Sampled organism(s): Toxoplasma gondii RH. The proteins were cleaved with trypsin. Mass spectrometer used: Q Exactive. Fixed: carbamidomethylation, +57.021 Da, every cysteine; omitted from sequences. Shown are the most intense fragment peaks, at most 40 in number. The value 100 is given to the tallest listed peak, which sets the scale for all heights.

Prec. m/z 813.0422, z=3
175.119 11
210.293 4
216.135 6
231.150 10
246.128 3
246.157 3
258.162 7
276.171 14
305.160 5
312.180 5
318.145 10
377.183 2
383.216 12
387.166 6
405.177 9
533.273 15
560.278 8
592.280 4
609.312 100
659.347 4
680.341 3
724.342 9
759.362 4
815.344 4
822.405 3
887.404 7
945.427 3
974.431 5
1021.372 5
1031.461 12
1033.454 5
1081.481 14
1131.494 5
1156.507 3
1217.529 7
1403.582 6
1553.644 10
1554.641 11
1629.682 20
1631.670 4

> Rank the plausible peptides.
KFPGYSKPEGEGEGSYDPEAHR
Posterior probability: 99%
Could also be: nothing close

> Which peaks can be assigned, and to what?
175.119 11 y1
210.293 4 ?
216.135 6 internal SK
231.150 10 ?
246.128 3 ?
246.157 3 ?
258.162 7 b2-H2O
276.171 14 b2
305.160 5 y5++
312.180 5 y2
318.145 10 internal PGY
377.183 2 ?
383.216 12 y3
387.166 6 ?
405.177 9 internal PGYS
533.273 15 internal PGYSK
560.278 8 ?
592.280 4 y5-NH3
609.312 100 y5
659.347 4 ?
680.341 3 b6
724.342 9 y6
759.362 4 ?
815.344 4 y15++
822.405 3 ?
887.404 7 y7
945.427 3 ?
974.431 5 y8
1021.372 5 ?
1031.461 12 y9
1033.454 5 ?
1081.481 14 y20++
1131.494 5 ?
1156.507 3 ?
1217.529 7 y11
1403.582 6 y13
1553.644 10 ?
1554.641 11 ?
1629.682 20 y15
1631.670 4 ?

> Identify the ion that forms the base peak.
Peak m/z 609.312 -> y5: the last 5 residues (PEAHR), charge 1+.

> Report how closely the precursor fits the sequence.
The calculated value is m/z 813.0400, and the resulting error is +2.7 ppm.